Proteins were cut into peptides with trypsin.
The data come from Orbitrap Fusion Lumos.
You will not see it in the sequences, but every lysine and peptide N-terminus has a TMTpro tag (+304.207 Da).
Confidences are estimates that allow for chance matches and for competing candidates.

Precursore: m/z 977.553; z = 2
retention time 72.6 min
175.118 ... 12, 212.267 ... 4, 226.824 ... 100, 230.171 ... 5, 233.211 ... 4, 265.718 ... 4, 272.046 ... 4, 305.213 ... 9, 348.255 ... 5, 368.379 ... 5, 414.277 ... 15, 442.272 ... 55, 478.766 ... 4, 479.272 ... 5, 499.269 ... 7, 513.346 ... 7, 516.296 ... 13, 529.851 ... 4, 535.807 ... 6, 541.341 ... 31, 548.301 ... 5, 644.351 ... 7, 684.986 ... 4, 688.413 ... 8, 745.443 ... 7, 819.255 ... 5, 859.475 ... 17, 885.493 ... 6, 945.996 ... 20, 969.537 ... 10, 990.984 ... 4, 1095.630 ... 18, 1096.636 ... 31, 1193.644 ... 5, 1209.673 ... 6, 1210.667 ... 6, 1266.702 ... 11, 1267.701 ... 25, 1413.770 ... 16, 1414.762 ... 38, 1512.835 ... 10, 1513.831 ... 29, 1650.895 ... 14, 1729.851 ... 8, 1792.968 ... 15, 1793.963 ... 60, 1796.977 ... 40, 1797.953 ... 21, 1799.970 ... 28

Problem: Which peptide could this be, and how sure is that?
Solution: HVFGNPLIQQPLMR, probability 0.99

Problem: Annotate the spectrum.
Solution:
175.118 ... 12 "y1+", 212.267 ... 4 "none", 226.824 ... 100 "none", 230.171 ... 5 "none", 233.211 ... 4 "none", 265.718 ... 4 "none", 272.046 ... 4 "none", 305.213 ... 9 "cleaved tag", 348.255 ... 5 "none", 368.379 ... 5 "none", 414.277 ... 15 "a1+", 442.272 ... 55 "b1+", 478.766 ... 4 "none", 479.272 ... 5 "none", 499.269 ... 7 "y4-NH3+", 513.346 ... 7 "a2+", 516.296 ... 13 "y4+", 529.851 ... 4 "none", 535.807 ... 6 "none", 541.341 ... 31 "b2+", 548.301 ... 5 "none", 644.351 ... 7 "y5+", 684.986 ... 4 "none", 688.413 ... 8 "b3+", 745.443 ... 7 "none", 819.255 ... 5 "none", 859.475 ... 17 "b5+", 885.493 ... 6 "y7+", 945.996 ... 20 "none", 969.537 ... 10 "none", 990.984 ... 4 "none", 1095.630 ... 18 "y9+", 1096.636 ... 31 "none", 1193.644 ... 5 "none", 1209.673 ... 6 "y10+", 1210.667 ... 6 "y10+ iso1", 1266.702 ... 11 "y11+", 1267.701 ... 25 "none", 1413.770 ... 16 "y12+", 1414.762 ... 38 "none", 1512.835 ... 10 "y13+", 1513.831 ... 29 "none", 1650.895 ... 14 "none", 1729.851 ... 8 "none", 1792.968 ... 15 "none", 1793.963 ... 60 "none", 1796.977 ... 40 "none", 1797.953 ... 21 "none", 1799.970 ... 28 "none"

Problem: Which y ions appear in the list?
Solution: y1, y4, y5, y7, y9, y10, y11, y12 and y13.